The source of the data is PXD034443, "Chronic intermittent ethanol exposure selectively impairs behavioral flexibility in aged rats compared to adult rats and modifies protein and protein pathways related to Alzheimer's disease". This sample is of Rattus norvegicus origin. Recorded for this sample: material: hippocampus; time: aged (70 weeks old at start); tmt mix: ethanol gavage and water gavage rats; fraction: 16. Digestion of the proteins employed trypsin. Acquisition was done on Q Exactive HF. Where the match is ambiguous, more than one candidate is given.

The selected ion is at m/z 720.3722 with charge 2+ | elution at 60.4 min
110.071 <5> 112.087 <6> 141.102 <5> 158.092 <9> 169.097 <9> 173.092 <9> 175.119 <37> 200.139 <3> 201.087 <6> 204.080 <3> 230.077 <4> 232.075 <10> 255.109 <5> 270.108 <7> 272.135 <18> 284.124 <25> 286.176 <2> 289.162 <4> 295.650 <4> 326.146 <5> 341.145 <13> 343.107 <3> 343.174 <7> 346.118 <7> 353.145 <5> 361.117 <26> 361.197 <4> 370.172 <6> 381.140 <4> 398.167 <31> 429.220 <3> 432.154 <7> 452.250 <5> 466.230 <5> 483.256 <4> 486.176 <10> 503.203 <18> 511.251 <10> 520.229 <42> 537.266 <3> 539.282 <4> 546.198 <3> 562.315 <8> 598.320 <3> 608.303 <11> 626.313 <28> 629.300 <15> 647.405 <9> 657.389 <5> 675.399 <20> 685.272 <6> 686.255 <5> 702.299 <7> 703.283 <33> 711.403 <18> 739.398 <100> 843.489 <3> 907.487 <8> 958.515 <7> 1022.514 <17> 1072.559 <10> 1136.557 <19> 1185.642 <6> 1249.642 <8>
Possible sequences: {"(tmtpro)-M(ox)SSLPADNLAT": 0.99}
Formula: C54[13C]7H103N13[15N]2O22S
Monoisotopic mass: 1438.7298 Da
Precursor mass error: +0.0 ppm
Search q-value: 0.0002
Taxon: Rattus norvegicus
Neutral mass: 1438.730 Da
Labelled peaks: {"y2-H2O": 173.09, "internal PAD": 284.12, "y3-H2O": 286.18, "internal PADN": 398.17, "b1": 452.25, "internal PADNL": 511.25, "b2": 539.28, "b3-CH4SO": 562.32, "a3": 598.32, "b3-H2O": 608.30, "b3": 626.31, "b4-CH4SO": 675.40, "a4": 711.40, "b4": 739.40, "b6-CH4SO": 843.49, "b6": 907.49, "b7-CH4SO": 958.52, "b7": 1022.51, "b8-CH4SO": 1072.56, "b8": 1136.56, "b9-CH4SO": 1185.64, "b9": 1249.64}